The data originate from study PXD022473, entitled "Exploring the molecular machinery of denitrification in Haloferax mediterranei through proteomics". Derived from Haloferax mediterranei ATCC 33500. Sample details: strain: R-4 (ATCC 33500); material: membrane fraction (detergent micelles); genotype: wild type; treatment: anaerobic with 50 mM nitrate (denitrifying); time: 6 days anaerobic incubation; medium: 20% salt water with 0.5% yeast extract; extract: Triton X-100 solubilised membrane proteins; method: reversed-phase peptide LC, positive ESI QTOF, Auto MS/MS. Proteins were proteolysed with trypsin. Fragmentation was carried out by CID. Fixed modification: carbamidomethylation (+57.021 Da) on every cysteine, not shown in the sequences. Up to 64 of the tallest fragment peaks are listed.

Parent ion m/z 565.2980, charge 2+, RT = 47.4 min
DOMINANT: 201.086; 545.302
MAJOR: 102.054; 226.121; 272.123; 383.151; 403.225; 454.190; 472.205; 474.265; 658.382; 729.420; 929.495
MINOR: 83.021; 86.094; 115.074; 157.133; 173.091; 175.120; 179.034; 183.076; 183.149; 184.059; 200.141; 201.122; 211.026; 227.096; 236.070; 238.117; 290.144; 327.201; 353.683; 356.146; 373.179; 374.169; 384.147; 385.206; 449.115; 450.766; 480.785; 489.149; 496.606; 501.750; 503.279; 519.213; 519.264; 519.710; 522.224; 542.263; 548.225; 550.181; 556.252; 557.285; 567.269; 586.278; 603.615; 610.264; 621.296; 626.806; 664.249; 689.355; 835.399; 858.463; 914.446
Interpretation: EAAEAIAALDR, 0.99
PTMs: none
Elemental formula: C47H80N14O18
Monoisotopic mass: 1128.5775 Da
Matched intensity: 57%
Bonds covered: 9 of 10
Observed mass: 1128.581 Da
Order not shown by the fragments: E1-A2
What each peak is: {"y5": 545.302, "b2": 201.086, "y4": 474.265, "y6": 658.382, "y7": 729.420, "y9": 929.495, "b3": 272.123, "b5-H2O": 454.190, "b5": 472.205, "y3": 403.225, "a1": 102.054, "b4-H2O": 383.151, "y8": 858.463, "a2": 173.091, "b2-H2O": 183.076, "b6-H2O": 567.269, "y1": 175.120, "imm(L/I)": 86.094, "internal AEAI": 385.206, "y2": 290.144, "internal AIAA": 327.201}